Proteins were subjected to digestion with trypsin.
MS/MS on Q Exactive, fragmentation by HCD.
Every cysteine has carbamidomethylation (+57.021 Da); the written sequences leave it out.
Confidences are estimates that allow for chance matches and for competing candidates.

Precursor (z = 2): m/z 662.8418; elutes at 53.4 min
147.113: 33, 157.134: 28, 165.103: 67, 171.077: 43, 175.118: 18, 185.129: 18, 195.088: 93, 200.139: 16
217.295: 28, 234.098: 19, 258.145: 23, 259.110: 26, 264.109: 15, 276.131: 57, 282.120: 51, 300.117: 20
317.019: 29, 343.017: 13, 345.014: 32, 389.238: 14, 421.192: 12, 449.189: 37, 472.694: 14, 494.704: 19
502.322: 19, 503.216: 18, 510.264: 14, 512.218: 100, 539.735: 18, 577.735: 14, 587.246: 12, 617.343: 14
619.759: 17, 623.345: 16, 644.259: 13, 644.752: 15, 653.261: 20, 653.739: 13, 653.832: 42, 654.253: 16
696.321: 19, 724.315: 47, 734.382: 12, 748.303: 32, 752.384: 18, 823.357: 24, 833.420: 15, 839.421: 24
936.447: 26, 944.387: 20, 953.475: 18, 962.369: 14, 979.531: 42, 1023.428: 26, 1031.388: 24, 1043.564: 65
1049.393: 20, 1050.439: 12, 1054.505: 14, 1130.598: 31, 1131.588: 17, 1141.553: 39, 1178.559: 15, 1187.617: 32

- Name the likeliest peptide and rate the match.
  HGSPITDDLLEK
Confidence: 99%
Competing matches: n/a

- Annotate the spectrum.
  - 147.113: y1+
- 195.088: b2+
- 258.145: y2-H2O+
- 264.109: b3-H2O+
- 282.120: b3+
- 389.238: y3+
- 502.322: y4+
- 617.343: y5+
- 653.832: parent-H2O++
- 823.357: b8+
- 833.420: y7+
- 936.447: b9+
- 1043.564: y9+
- 1130.598: y10+
- 1178.559: b11+
- 1187.617: y11+
Apparently also in the isolation window: ALSTNSELSTFR [z=2] - y1+ 175.118, b2+ 185.129, y4+ 510.264, y7+ 839.421, y8+ 953.475, y10+ 1141.553